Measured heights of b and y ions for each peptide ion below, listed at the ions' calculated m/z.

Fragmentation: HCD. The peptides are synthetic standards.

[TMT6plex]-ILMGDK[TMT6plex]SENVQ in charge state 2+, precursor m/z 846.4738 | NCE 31
147.076 = 70 y1
246.145 = 20 y2
343.254 = 420 b1
456.338 = 270 b2
558.846 = 100 b6^2
587.379 = 150 b3
602.362 = 90 b7^2
644.400 = 50 b4
666.883 = 290 b8^2
723.905 = 909 b9^2
759.427 = 789 b5
773.439 = 999 b10^2
933.520 = 300 y6
1048.547 = 30 y7
1105.569 = 160 y8
1236.609 = 160 y9
1349.693 = 260 y10
1446.803 = 30 b9

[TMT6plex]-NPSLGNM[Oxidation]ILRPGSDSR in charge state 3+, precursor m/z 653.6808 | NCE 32
175.119 = 50 y1
262.151 = 999 y2
309.646 = 10 y6^2
344.213 = 160 b1
528.298 = 20 b3
618.284 = 80 y6
641.382 = 30 b4
671.379 = 30 b10^2
698.403 = 20 b5
808.415 = 80 y15^2
812.446 = 30 b6
849.446 = 500 b14^2
892.962 = 20 b15^2
959.482 = 10 b7

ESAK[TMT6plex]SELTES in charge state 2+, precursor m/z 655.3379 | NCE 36
106.050 = 70 y1
217.082 = 979 b2
235.092 = 150 y2
336.140 = 50 y3
645.377 = 609 b4
732.409 = 430 b5
861.452 = 999 b6
974.536 = 480 b7
1075.583 = 70 b8

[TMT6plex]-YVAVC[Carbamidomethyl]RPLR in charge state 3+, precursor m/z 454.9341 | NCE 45
175.119 = 819 y1
193.132 = 20 y3^2
271.182 = 130 y4^2
288.203 = 80 y2
351.197 = 20 y5^2
385.256 = 430 y3
393.234 = 999 b1
400.732 = 20 y6^2
436.250 = 30 y7^2
485.784 = 40 y8^2
489.773 = 20 b6^2
492.302 = 899 b2
563.339 = 609 b3
662.407 = 80 b4
701.388 = 20 y5
822.438 = 20 b5
871.493 = 30 y7
970.561 = 10 y8

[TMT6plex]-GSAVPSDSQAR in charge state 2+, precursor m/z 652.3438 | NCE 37
175.119 = 340 y1
246.156 = 30 y2
287.192 = 70 b1
374.224 = 130 b2
445.261 = 450 b3
461.247 = 879 y4
544.329 = 999 b4
576.274 = 30 y5
663.306 = 40 y6
728.414 = 50 b6
760.358 = 460 y7
843.441 = 410 b7
859.427 = 90 y8
930.473 = 150 b8
1017.496 = 70 y10
1058.532 = 70 b9
1129.569 = 140 b10

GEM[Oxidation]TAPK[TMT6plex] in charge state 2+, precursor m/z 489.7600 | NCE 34
187.071 = 20 b2
334.107 = 70 b3
376.276 = 70 y1
396.728 = 10 y5^2
435.154 = 20 b4
473.328 = 999 y2
506.192 = 20 b5
544.366 = 90 y3
645.413 = 90 y4